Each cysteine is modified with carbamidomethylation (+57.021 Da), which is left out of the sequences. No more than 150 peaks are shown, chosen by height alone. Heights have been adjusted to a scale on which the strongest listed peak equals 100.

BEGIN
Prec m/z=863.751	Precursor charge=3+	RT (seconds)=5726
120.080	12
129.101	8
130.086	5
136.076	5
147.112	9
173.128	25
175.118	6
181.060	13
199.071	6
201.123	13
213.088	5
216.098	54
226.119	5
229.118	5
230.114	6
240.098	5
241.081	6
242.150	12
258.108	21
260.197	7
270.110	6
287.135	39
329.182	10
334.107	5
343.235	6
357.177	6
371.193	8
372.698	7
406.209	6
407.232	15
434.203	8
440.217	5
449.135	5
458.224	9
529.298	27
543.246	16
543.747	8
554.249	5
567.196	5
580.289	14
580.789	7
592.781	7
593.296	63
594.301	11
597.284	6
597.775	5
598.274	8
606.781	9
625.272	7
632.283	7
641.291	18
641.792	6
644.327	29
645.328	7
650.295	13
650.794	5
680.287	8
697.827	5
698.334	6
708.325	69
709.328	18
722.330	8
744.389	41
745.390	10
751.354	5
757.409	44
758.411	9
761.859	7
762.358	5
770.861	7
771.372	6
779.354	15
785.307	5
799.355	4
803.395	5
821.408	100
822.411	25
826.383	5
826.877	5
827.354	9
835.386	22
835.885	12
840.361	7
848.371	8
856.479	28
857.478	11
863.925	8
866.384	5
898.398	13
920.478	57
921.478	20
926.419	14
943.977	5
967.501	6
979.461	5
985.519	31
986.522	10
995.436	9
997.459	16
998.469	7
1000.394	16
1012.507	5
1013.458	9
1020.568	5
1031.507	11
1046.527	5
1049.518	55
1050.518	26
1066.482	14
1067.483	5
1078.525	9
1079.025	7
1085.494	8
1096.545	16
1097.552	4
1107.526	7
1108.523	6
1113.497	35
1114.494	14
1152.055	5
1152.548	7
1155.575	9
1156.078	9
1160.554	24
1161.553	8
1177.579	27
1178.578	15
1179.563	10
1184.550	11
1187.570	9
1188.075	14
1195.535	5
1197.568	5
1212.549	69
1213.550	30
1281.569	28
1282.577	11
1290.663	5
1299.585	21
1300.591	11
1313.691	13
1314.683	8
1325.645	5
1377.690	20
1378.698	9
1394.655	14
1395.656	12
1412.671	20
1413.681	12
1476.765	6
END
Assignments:
y1 147.112
y2 260.197
y3 407.232
y5 593.296
y6 708.325
y7 821.408
y8 920.478
y9 1049.518
y10 1177.579
y11 1290.663
y12 1377.690
y13 1476.765
y16^2 943.977
y19^2 1078.525
y20^2 1152.055
y21^2 1187.570
b2 216.098
b3 287.135
b4 434.203
b8 840.361
b9 1000.394
b11 1212.549
b11^2 606.781
b12 1299.585
b12^2 650.295
b13 1412.671
b14^2 770.861
b15^2 835.386
y1-H2O 129.101
y1-NH3 130.086
y3-CH4SO 343.235
y5-CH4SO 529.298
y6-CH4SO 644.327
y7-CH4SO 757.409
y7-H2O 803.395
y8-CH4SO 856.479
y9-CH4SO 985.519
y9-H2O 1031.507
y10-NH3 1160.554
y10-H2O^2 580.289
y12-CH4SO 1313.691
y19-CH4SO^2 1046.527
y21-CH4SO^2 1155.575
b2-NH3 199.071
b3-NH3 270.110
b11-NH3 1195.535
b11-H2O^2 597.775
b12-H2O 1281.569
b12-H2O^2 641.291
b13-H2O 1394.655
b13-H2O^2 697.827
b14-H2O^2 761.859
b15-H2O^2 826.383
a4 406.209
a11 1184.550
internal-SL-CO 173.128
internal-SL 201.123
internal-PD 213.088
internal-EV 229.118
internal-QE-CO 230.114
internal-QE-H2O 240.098
internal-LQ 242.150
internal-QE 258.108
internal-SLQ 329.182
internal-GEM(+15.99) 334.107
internal-QEV 357.177
internal-LQE 371.193
internal-DGEM(+15.99) 449.135
internal-SLQE 458.224
internal-PDHCLV 722.330
immonium F 120.080
y10-H2O^2 M+1 580.789
y5 M+1 594.301
b11-H2O^2 M+1 598.274
b12-H2O^2 M+1 641.792
y6-CH4SO M+1 645.328
b12^2 M+1 650.794
b13-H2O^2 M+1 698.334
y6 M+1 709.328
y7-CH4SO M+1 758.411
b14-H2O^2 M+1 762.358
y7 M+1 822.411
b15-H2O^2 M+1 826.877
b15^2 M+1 835.885
y8-CH4SO M+1 857.478
y8 M+1 921.478
y9-CH4SO M+1 986.522
y9 M+1 1050.518
y19^2 M+1 1079.025
y20^2 M+1 1152.548
y21-CH4SO^2 M+1 1156.078
y10-NH3 M+1 1161.553
y10 M+1 1178.578
y21^2 M+1 1188.075
b11 M+1 1213.550
b12-H2O M+1 1282.577
b12 M+1 1300.591
y12 M+1 1378.698
b13-H2O M+1 1395.656
b13 M+1 1413.681
Matches:
* SQAFGPDHCLVSLQEVLDGEM(+15.99)LK	near certain
Molecular formula: C111H177N29O38S2
Calculated monoisotopic mass: 2588.2251 Da
Share of listed intensity explained: 78%
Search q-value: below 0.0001
Taxon: Pisum sativum
Observed mass: 2588.231 Da

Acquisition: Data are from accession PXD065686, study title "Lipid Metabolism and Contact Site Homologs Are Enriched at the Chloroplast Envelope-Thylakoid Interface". The sample analysed here came from Lathyrus oleraceus. Sample details: material: chloroplast membrane fraction; extract: sucrose gradient membrane fraction, in-gel tryptic digest. The protease used was trypsin. Data were collected on Orbitrap Eclipse.